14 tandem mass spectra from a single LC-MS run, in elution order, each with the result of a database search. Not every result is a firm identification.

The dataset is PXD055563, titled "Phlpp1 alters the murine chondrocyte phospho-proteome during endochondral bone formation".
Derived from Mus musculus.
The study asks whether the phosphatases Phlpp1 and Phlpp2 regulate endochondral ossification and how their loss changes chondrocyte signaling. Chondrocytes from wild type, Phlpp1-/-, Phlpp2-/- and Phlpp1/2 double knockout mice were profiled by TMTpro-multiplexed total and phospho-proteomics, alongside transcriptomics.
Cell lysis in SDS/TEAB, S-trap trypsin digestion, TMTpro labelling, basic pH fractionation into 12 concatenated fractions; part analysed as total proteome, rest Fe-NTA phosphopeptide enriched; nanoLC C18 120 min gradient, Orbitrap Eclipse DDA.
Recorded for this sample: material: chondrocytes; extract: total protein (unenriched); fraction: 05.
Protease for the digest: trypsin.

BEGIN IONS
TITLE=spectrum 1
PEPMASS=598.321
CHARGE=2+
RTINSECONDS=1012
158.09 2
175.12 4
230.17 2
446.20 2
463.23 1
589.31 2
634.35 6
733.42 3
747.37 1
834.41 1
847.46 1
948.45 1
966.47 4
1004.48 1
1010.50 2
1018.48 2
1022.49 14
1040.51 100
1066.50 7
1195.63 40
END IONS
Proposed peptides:
1. (tmtpro)-GSGQVNSSR (strong)
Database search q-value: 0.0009
Order not fixed by the main ion series: G3-Q4
Ion assignments: 1195.63 -> precursor, 634.35 -> b4, 175.12 -> y1, 733.42 -> b5, 589.31 -> precursor-H2O^2+, 446.20 -> y4-NH3, 158.09 -> y1-NH3, 847.46 -> b6, 463.23 -> y4, 834.41 -> y8, 747.37 -> y7

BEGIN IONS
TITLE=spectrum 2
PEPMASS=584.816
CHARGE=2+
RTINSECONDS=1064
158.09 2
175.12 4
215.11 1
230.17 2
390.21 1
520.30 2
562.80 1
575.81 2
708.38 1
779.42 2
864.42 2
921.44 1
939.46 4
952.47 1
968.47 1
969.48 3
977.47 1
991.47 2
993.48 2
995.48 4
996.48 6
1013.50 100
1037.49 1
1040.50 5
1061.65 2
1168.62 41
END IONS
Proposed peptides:
1. (tmtpro)-SGATTGTGGR (moderate)
Ion assignments: 1168.62 -> precursor, 175.12 -> y1, 158.09 -> y1-NH3, 575.81 -> precursor-H2O^2+, 779.42 -> b6, 520.30 -> b3, 215.11 -> y2-NH3, 390.21 -> y4

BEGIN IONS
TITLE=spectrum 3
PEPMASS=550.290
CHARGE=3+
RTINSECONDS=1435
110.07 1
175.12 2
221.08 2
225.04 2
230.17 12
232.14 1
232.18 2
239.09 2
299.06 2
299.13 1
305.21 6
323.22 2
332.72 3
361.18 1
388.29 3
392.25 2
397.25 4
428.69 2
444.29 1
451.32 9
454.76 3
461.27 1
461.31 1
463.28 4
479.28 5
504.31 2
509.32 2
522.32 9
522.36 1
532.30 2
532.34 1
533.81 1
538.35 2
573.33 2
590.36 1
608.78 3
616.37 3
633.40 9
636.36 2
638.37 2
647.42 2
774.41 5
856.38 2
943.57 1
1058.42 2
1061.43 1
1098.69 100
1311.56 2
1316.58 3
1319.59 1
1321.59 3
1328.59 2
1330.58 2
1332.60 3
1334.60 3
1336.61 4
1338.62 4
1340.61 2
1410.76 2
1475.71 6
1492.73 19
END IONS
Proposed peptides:
1. (tmtpro)-REC(triox)DEGRK(tmtpro) (weak)
Ion assignments: 451.32 -> y1, 305.21 -> intact tag, 397.25 -> y4^2+, 332.72 -> y3^2+, 454.76 -> y5^2+, 856.38 -> b4, 573.33 -> b2-NH3, 647.42 -> y3-NH3, 428.69 -> b4^2+, 590.36 -> b2, 461.31 -> b1

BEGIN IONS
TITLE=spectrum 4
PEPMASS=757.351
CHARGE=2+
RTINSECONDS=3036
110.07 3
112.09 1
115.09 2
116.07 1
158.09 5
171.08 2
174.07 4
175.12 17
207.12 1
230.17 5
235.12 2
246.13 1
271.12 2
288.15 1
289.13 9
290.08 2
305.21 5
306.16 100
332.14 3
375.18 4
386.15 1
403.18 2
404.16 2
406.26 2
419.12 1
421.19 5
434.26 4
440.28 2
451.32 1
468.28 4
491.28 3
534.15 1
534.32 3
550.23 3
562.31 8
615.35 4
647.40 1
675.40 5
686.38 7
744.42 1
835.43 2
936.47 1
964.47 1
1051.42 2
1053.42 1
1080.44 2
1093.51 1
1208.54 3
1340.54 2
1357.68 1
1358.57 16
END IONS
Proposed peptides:
1. (tmtpro)-EGALC(cam)EEN(deam)MR (very strong)
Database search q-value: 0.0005
Order not fixed by the main ion series: none
Ion assignments: 306.16 -> y2, 175.12 -> y1, 289.13 -> y2-NH3, 562.31 -> b3, 421.19 -> y3, 158.09 -> y1-NH3, 675.40 -> b4, 305.21 -> intact tag, 434.26 -> b1, 491.28 -> b2, 534.32 -> a3, 1208.54 -> b8, 550.23 -> y4, 404.16 -> y3-NH3, 290.08 -> int. C(cam)E, 835.43 -> b5, 403.18 -> y3-H2O, 1080.44 -> y9, 406.26 -> a1, 288.15 -> y2-H2O, 647.40 -> a4, 964.47 -> b6, 419.12 -> int. C(cam)EE, 112.09 -> imm. R-NH3, 534.15 -> int. C(cam)EEN(deam), 936.47 -> a6, 1093.51 -> b7

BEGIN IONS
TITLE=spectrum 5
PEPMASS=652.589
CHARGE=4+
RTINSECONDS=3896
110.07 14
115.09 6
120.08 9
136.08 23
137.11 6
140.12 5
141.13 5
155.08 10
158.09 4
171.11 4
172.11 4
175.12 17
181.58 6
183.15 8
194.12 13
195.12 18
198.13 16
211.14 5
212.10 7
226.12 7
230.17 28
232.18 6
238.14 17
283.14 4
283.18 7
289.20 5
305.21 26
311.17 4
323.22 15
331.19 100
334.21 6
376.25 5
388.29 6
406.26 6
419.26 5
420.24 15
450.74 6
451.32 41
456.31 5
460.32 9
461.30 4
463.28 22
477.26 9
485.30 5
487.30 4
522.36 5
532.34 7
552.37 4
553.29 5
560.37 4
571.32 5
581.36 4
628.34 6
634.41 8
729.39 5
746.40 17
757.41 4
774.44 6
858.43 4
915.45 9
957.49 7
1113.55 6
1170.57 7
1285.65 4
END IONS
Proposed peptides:
1. (tmtpro)-TGP(ox)P(ox)GPGGVVGPQGPTGETGPIGER (very weak)
2. (tmtpro)-TGPP(ox)GP(ox)GGVVGPQGPTGETGPIGER (very weak)
Ion assignments (first sequence): 305.21 -> intact tag, 463.28 -> b2, 746.40 -> b5, 175.12 -> y1, 915.45 -> y9, 957.49 -> b8, 1170.57 -> y12, 406.26 -> b1, 628.34 -> y6, 1113.55 -> y11, 729.39 -> y7, 571.32 -> y5, 158.09 -> y1-NH3, 858.43 -> y8

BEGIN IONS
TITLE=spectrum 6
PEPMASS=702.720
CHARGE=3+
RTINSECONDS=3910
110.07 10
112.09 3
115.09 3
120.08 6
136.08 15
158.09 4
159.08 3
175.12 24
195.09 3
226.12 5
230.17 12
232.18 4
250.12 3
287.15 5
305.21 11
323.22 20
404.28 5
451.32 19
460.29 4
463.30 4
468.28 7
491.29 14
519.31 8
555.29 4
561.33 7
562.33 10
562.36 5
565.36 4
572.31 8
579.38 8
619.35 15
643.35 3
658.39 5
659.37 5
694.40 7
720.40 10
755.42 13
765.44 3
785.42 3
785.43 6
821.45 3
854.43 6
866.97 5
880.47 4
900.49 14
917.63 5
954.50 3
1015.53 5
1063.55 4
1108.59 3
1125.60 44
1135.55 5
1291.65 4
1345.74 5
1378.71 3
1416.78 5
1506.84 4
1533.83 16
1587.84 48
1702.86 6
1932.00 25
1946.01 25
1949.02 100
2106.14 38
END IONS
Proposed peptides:
1. (tmtpro)-VDASFRPQGSLAPTAQR isolated at M+1 (strong)
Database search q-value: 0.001
Order not fixed by the main ion series: A3-R6, P7-Q8, G9-L11, P13-Q16
Ion assignments: 1125.60 -> y11, 175.12 -> y1, 1533.83 -> b12, 900.49 -> y9, 305.21 -> intact tag, 519.31 -> b2, 572.31 -> y5, 120.08 -> imm. F, 562.36 -> a3, 404.28 -> b1, 659.37 -> b4-H2O, 555.29 -> y5-NH3, 158.09 -> y1-NH3, 643.35 -> y6, 112.09 -> imm. R-NH3

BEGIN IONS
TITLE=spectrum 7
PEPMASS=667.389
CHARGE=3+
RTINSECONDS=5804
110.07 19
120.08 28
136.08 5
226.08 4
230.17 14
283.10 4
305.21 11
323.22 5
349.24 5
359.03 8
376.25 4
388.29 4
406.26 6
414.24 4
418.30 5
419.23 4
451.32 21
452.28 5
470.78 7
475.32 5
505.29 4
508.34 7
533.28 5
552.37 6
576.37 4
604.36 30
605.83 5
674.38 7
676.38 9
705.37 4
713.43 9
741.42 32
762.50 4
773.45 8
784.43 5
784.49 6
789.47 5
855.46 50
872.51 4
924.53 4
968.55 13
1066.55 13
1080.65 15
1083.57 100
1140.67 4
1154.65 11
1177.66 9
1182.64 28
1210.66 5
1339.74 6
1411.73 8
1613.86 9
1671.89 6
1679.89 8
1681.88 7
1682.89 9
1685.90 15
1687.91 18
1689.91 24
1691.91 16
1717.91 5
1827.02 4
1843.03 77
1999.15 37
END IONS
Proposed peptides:
1. (tmtpro)-AEAETLPSLPITK(tmtpro) and a sodium ion in place of a proton (+21.982 Da), position not fixed by the fragments (weak)
Ion assignments: 451.32 -> y1, 305.21 -> intact tag, 552.37 -> y2, 505.29 -> b2, 376.25 -> b1, 762.50 -> y4

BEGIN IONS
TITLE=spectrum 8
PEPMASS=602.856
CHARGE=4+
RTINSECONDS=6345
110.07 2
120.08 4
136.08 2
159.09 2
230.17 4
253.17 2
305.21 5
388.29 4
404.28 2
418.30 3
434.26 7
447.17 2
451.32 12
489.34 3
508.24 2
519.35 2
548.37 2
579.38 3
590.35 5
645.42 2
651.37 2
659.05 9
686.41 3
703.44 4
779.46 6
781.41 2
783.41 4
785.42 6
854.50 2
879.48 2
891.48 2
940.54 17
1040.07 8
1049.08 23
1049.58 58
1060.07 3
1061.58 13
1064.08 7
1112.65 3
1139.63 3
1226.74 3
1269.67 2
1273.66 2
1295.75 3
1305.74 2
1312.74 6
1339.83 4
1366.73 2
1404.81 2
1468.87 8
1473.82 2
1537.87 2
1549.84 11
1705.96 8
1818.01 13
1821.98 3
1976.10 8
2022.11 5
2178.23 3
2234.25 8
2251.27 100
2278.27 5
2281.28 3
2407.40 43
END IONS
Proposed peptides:
1. (tmtpro)-EIRPALELLEPIEQK(tmtpro) and a sodium ion in place of a proton (+21.982 Da), position not fixed by the fragments (strong)
Ion assignments: 940.54 -> y5, 451.32 -> y1, 659.05 -> y14^3+, 1705.96 -> y12, 1468.87 -> b10, 434.26 -> b1, 305.21 -> intact tag, 703.44 -> b3, 1339.83 -> b9, 1226.74 -> b8, 1295.75 -> y8, 686.41 -> b3-NH3, 579.38 -> y2, 519.35 -> a2, 854.50 -> b5-NH3, 1537.87 -> y10

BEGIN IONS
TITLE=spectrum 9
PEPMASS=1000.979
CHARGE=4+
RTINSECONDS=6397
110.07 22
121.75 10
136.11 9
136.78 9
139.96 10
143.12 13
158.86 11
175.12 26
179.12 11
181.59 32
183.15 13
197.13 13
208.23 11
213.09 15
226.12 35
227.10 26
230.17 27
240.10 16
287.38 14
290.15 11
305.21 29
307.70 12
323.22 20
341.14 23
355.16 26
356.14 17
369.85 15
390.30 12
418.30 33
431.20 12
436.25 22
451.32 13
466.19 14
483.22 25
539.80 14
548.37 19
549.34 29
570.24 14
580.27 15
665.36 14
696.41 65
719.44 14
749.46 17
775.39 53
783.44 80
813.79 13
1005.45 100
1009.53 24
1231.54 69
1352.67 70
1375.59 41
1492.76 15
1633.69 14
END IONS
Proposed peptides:
1. (tmtpro)-MLFSPEEVDLPQEQPLPDQQGSPEP(ox)GEESLSDR (very weak)
Ion assignments: 1005.45 -> y9, 783.44 -> b4, 1352.67 -> b9, 1231.54 -> y11, 696.41 -> b3, 1375.59 -> y13, 226.12 -> int. PQ, 549.34 -> b2, 305.21 -> intact tag, 175.12 -> y1, 227.10 -> int. PE, 355.16 -> int. PQE, 483.22 -> int. PQEQ, 1009.53 -> b6, 341.14 -> int. PDQ, 436.25 -> b1, 356.14 -> int. PEE, 213.09 -> int. PD, 580.27 -> int. PQEQP, 570.24 -> int. PEEVD, 290.15 -> y2

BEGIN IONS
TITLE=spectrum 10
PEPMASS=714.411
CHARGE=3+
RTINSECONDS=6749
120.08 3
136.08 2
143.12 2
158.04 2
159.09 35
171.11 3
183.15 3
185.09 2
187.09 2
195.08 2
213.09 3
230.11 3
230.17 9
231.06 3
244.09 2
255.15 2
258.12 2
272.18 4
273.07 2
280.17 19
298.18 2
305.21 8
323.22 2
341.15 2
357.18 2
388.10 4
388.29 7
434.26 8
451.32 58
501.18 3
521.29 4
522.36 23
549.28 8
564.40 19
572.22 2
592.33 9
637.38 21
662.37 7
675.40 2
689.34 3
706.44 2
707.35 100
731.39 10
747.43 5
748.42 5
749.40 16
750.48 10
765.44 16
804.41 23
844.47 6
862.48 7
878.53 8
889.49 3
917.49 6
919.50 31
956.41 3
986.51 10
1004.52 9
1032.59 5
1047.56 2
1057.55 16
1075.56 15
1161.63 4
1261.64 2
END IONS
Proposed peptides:
1. (tmtpro)-EDLSLGLETQWLK(tmtpro) isolated at M+1 (weak)
2. (tmtpro)-EDISLGLETQWLK(tmtpro) isolated at M+1 (weak)
Ion assignments (first sequence): 451.32 -> y1, 159.09 -> imm. W, 919.50 -> b6, 564.40 -> y2, 749.40 -> b4, 750.48 -> y3, 731.39 -> b4-H2O, 305.21 -> intact tag, 434.26 -> b1, 549.28 -> b2, 862.48 -> b5, 662.37 -> b3, 844.47 -> b5-H2O, 1032.59 -> b7, 521.29 -> a2, 1161.63 -> b8

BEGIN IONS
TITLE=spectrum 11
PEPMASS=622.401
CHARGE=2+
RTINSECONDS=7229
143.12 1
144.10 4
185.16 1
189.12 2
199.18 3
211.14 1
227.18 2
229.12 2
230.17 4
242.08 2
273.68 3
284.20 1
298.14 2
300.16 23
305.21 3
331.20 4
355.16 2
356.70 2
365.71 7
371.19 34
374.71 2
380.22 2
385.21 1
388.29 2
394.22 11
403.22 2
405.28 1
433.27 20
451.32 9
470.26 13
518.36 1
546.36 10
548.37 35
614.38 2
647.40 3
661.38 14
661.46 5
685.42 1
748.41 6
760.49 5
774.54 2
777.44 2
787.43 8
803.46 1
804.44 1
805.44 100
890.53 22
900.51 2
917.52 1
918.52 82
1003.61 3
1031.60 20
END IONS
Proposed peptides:
1. QLDLLLPK(tmtpro) (weak)
Ion assignments: 548.37 -> y2, 470.26 -> b4, 451.32 -> y1, 661.46 -> y3, 305.21 -> intact tag, 774.54 -> y4

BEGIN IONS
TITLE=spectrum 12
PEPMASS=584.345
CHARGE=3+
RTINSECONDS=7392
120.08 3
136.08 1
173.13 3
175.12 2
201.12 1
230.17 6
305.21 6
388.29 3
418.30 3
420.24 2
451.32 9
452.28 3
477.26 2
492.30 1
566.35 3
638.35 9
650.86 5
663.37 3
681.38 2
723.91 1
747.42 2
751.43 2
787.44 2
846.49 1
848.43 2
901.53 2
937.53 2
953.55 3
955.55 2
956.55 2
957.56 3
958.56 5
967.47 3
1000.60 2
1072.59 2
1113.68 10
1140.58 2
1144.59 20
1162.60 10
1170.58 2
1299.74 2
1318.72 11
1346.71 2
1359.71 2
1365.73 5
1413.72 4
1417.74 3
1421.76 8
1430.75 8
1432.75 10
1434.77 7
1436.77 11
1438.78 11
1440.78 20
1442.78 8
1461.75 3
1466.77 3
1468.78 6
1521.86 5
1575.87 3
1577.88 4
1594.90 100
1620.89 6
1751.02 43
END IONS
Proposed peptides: no confident match

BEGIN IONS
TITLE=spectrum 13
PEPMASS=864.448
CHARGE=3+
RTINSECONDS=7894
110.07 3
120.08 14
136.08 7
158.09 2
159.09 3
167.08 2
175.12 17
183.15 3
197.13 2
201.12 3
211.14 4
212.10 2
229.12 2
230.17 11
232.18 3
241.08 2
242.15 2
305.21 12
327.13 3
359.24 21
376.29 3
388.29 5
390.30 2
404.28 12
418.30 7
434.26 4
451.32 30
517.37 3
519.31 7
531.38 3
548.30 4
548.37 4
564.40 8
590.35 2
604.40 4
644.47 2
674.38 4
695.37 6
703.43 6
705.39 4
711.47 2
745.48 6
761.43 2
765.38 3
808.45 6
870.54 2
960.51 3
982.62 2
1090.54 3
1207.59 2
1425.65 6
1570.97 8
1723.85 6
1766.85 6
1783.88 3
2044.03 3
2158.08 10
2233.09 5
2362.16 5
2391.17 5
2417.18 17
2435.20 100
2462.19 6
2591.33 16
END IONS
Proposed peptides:
1. (tmtpro)-ENFIPTIVNFSAEEISDAIR + a sodium ion in place of a proton (+21.982 Da) (site open) (weak)
Ion assignments: 359.24 -> y3, 175.12 -> y1, 2591.33 -> precursor, 120.08 -> imm. F, 305.21 -> intact tag, 2158.08 -> y19, 1766.85 -> y16-NH3, 808.45 -> b4, 695.37 -> b3, 2233.09 -> b17, 548.30 -> b2, 434.26 -> b1, 674.38 -> y6, 1783.88 -> y16, 2044.03 -> y18, 158.09 -> y1-NH3

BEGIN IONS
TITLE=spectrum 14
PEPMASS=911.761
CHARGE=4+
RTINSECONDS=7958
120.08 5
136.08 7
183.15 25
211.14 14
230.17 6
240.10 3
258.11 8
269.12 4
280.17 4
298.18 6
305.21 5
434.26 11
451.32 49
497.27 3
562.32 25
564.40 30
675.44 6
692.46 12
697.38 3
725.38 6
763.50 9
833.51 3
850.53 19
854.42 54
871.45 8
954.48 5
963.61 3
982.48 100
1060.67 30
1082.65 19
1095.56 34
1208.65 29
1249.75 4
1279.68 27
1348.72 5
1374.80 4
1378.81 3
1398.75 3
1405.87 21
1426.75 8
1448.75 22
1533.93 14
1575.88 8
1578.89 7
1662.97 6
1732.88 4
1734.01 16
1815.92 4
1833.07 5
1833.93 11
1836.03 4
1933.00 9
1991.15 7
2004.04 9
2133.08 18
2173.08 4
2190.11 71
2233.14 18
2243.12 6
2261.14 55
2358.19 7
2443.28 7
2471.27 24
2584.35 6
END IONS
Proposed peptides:
1. (tmtpro)-EQYEQILAFVQGTVAEGAPIIPISAQLK(tmtpro) with a sodium ion in place of a proton (+21.982 Da) (unlocalised) (strong)
Ion assignments: 982.48 -> b5, 2190.11 -> b17, 2261.14 -> b18, 854.42 -> b4, 451.32 -> y1, 1095.56 -> b6, 564.40 -> y2, 1060.67 -> y7, 1208.65 -> b7, 1279.68 -> b8, 183.15 -> int. PI-CO, 562.32 -> b2, 2471.27 -> b20, 850.53 -> y5, 2133.08 -> b16, 2233.14 -> a18, 1734.01 -> y14, 211.14 -> int. PI, 692.46 -> y3, 434.26 -> b1, 763.50 -> y4, 1426.75 -> b9, 258.11 -> int. EQ, 2443.28 -> a20, 2358.19 -> b19, 1991.15 -> y17, 136.08 -> imm. Y, 675.44 -> y3-NH3, 2243.12 -> b18-H2O, 298.18 -> int. PIS, 1662.97 -> y13, 725.38 -> b3, 2584.35 -> b21, 120.08 -> imm. F, 305.21 -> intact tag, 954.48 -> a5, 1833.07 -> y15, 280.17 -> int. PIS-H2O, 2173.08 -> b17-NH3, 497.27 -> int. PISAQ, 1398.75 -> a9, 697.38 -> a3, 240.10 -> int. EQ-H2O, 833.51 -> y5-NH3, 963.61 -> y6